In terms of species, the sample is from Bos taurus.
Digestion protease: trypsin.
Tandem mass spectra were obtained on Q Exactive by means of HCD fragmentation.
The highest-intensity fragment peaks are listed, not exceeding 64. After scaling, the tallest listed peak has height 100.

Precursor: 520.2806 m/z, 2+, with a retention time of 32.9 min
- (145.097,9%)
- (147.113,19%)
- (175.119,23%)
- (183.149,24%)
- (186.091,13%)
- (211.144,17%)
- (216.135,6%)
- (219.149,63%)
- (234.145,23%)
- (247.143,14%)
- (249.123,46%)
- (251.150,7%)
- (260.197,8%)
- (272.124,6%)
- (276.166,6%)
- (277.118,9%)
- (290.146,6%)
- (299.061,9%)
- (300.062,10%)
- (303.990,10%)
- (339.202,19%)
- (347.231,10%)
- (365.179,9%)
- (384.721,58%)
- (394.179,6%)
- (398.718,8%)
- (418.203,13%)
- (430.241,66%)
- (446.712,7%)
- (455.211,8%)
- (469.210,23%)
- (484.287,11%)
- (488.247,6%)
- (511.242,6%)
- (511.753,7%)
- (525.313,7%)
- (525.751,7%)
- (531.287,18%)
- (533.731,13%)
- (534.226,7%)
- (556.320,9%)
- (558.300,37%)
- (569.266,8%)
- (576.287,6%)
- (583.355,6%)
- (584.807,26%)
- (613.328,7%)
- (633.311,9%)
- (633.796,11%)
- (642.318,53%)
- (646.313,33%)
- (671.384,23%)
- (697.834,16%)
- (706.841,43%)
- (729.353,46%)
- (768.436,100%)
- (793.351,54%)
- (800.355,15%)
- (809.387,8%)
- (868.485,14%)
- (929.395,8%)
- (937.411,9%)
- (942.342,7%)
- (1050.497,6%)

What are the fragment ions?
175.119 [y1 +R], 430.241 [y4 +PSA], 558.300 [y5 +Q], 671.384 [y6 +L], 768.436 [y7 +P], 384.721 [y7++], 272.124 [b3 +GDV], 339.202 [internal PLQ]

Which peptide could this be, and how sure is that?
  GDVPLQPSAR, very high